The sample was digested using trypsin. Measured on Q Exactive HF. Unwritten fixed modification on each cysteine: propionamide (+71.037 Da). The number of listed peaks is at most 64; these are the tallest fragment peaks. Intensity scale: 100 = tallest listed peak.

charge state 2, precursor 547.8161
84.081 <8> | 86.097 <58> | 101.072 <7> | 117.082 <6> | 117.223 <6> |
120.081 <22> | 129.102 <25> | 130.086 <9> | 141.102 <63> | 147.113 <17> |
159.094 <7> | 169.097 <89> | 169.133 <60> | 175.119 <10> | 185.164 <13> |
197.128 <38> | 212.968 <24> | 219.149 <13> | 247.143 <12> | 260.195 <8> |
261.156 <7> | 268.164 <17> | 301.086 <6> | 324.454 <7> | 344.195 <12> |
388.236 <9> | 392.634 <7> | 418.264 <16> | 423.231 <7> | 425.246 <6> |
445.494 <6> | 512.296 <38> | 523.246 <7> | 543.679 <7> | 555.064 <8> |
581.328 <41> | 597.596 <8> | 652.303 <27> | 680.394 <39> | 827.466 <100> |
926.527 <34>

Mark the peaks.
immonium K-NH3 (84.081) | immonium L/I (86.097) | immonium F (120.081) | y1-H2O (129.102) | y1-NH3 (130.086) | a2 (141.102) | y1 (147.113) | b2 (169.097) | internal-PV-CO (169.133) | internal-PV (197.128) | internal-VF-CO (219.149) | internal-VF (247.143) | y2 (260.195) | b3 (268.164) | internal-PVF (344.195) | y4 (418.264) | y9++ (512.296) | y5 (581.328) | y6 (680.394) | y7 (827.466) | y8 (926.527)

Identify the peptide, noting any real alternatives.
APVFVYGTLK (0.99)

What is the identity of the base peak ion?
The peak at m/z 827.466 is assigned to y7, which represents the last 7 residues (FVYGTLK), charge 1+.